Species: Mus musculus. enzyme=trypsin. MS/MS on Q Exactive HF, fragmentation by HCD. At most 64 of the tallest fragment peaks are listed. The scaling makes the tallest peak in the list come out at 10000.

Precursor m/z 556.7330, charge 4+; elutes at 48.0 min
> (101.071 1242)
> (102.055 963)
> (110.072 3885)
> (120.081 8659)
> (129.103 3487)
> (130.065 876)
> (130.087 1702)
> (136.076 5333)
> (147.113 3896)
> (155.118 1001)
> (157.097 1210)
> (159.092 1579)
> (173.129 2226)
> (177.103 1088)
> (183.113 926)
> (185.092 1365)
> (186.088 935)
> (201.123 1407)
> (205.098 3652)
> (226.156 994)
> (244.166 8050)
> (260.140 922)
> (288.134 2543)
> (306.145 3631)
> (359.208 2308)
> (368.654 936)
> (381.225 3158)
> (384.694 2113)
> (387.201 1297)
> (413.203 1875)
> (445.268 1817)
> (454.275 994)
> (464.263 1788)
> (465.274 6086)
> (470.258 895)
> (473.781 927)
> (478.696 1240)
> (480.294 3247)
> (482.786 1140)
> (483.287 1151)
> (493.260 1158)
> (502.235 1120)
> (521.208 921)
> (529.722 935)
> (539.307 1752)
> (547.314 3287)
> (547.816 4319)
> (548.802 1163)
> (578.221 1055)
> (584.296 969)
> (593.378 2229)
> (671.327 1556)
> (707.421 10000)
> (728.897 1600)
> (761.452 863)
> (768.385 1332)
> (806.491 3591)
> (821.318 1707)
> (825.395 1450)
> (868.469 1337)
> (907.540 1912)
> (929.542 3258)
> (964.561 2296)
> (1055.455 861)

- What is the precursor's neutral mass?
  Take the m/z, subtract 1.00728, multiply what remains by 4, and you get 2222.903 Da.

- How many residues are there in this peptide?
  Residue count: 19.

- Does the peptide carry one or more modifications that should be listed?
  Yes, record acetylation on the N-terminus.

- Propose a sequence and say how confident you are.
    [Acetyl]-TGHHCWGYGQDDGPSNWHK - almost certain, 99%

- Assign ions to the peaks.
  imm(Y) = 136.076, y1 = 147.113, imm(H) = 110.072, y1-H2O = 129.103, y6^2 = 384.694, y7^2 = 413.203, b7 = 821.318, y1-NH3 = 130.087, imm(W) = 159.092, y5 = 671.327, y7 = 825.395, y6 = 768.385, imm(Q) = 101.071, b5 = 578.221, y4 = 584.296, b9^2 = 521.208, y3 = 470.258, y9 = 1055.455